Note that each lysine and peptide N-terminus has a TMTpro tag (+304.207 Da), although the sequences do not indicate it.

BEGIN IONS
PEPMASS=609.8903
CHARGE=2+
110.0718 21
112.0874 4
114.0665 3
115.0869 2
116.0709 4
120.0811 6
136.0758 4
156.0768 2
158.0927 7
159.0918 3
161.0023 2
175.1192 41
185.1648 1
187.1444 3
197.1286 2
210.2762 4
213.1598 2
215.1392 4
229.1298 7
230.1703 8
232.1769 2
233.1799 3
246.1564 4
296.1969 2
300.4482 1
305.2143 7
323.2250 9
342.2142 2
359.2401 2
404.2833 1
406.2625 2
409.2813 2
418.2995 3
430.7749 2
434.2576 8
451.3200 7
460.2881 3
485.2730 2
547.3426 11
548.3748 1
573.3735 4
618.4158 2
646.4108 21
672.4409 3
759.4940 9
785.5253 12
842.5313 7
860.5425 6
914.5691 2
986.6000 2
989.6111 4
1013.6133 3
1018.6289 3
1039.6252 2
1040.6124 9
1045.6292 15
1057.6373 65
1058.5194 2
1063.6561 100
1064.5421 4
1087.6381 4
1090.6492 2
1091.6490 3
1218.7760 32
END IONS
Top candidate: ELVITIAR
Certainty: 0.99
Alternatives: none
Mods: only the fixed ones
Monoisotopic mass: 1217.7668 Da
Bond coverage: 7 of 7
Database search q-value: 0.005
Measured neutral mass: 1217.766 Da
Identified fragments:
* 175.1192 = y(1) +R
* 246.1564 = y(2) +A
* 359.2401 = y(3) +I
* 460.2881 = y(4) +T
* 573.3735 = y(5) +I
* 672.4409 = y(6) +V
* 785.5253 = y(7) +L
* 434.2576 = b(1) +E
* 547.3426 = b(2) +L
* 646.4108 = b(3) +V
* 759.4940 = b(4) +I
* 860.5425 = b(5) +T
* 158.0927 = y(1)-NH3
* 229.1298 = y(2)-NH3
* 342.2142 = y(3)-NH3
* 842.5313 = b(5)-H2O
* 406.2625 = a(1)
* 618.4158 = a(3)
* 1218.7760 = parent
* 112.0874 = immonium R-NH3
* 305.2143 = whole tag

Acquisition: The sample material stems from Homo sapiens. Proteins were subjected to digestion with trypsin. Instrument of acquisition: Q Exactive HF-X. Fragments with a clear isotope pattern were recalculated as singly charged ions.